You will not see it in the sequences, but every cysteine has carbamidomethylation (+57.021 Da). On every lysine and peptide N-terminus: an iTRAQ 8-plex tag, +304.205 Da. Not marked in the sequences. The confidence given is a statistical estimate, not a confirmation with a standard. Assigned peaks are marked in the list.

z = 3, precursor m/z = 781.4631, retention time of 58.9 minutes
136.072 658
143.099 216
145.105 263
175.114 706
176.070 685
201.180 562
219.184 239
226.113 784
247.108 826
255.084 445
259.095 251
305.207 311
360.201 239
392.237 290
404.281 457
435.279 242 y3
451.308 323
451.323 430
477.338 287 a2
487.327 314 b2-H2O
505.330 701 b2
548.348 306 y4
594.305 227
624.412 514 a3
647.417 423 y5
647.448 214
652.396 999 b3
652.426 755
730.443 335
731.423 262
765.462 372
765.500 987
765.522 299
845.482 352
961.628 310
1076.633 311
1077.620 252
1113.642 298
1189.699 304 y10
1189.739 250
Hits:
1. SLFIPQYLDSNLVIFIR (0.90)
PTMs: only the fixed ones
Calculated monoisotopic mass: 2341.3353 Da
Precursor mass error: +13.7 ppm
Intensity explained: 24%
Backbone bonds with an ion: 6 of 16
Stretches of unproven order: S1-L2, I4-Y7, L8-L12, F15-R17

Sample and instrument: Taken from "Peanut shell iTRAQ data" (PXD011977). The sample was obtained from Arachis hypogaea. Sample conditions: run type: fraction series; material: shell; extract: high-pH reversed-phase peptide fraction; itraq channels: mixed treatment conditions. Digestion: trypsin. Instrument of acquisition: TripleTOF 5600.